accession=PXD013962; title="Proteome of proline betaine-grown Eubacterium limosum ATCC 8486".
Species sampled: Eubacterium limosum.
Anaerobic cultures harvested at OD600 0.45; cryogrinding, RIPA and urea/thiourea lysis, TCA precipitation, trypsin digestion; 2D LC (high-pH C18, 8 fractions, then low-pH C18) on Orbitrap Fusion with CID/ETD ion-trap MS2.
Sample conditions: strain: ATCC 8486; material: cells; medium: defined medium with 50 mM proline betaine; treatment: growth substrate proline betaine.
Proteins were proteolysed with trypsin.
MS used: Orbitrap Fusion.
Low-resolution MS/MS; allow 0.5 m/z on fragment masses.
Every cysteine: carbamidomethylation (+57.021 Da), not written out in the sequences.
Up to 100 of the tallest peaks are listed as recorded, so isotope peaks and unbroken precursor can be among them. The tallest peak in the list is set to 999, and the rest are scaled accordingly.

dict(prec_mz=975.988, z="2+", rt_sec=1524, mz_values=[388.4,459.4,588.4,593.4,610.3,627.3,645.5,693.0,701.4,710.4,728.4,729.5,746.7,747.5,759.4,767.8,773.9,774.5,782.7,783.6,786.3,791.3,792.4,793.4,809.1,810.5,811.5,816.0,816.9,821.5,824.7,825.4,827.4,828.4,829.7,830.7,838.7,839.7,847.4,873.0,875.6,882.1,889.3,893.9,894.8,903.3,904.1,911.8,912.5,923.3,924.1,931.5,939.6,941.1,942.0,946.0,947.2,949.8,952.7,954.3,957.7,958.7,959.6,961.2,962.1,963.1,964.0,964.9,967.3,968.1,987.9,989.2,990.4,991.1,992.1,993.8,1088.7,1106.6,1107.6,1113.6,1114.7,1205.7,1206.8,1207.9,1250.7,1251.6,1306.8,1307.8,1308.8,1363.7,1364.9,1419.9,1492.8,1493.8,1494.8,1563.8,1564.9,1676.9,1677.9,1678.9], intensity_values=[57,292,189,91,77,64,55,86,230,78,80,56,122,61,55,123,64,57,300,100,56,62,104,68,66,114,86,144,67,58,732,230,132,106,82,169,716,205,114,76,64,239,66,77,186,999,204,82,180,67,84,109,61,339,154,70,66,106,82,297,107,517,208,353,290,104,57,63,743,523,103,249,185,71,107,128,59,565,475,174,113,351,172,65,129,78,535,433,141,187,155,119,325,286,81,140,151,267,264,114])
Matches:
#1 TSDNNLTVMHHLEALQK	99%
Modified residues: none | Calculated monoisotopic mass: 1949.9629 Da | Matched intensity: 55% | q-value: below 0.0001 | Residues whose order the peaks leave open: T1-S2, M9-H10
Annotated peaks: 903.3 -> b16++, 967.3 -> p-H2O++, 824.7 -> y14++, 838.7 -> y7+, 1106.6 -> y9+, 1306.8 -> y11+, 1107.6 -> y9+ isotope, 1307.8 -> y11+ isotope, 1205.7 -> y10+, 1492.8 -> b13+, 782.7 -> b14++, 459.4 -> y4+, 1493.8 -> b13+ isotope, 1676.9 -> b15+, 1677.9 -> b15+ isotope, 882.1 -> y15++, 701.4 -> y6+, 839.7 -> y7+ isotope, 588.4 -> y5+, 1363.7 -> b12+, 1113.6 -> b10+, 1206.8 -> y10+ isotope, 1364.9 -> b12+ isotope, 1564.9 -> b14+ isotope, 1563.8 -> b14+, 827.4 -> b8-H2O+, 1250.7 -> b11+, 1419.9 -> y12+, 1114.7 -> b10+ isotope, 728.4 -> b7-H2O+, 710.4 -> y12++, 1251.6 -> b11+ isotope, 873.0 -> y15-H2O++, 627.3 -> b6-H2O+, 1088.7 -> y9-H2O+, 821.5 -> y7-NH3+, 388.4 -> y3+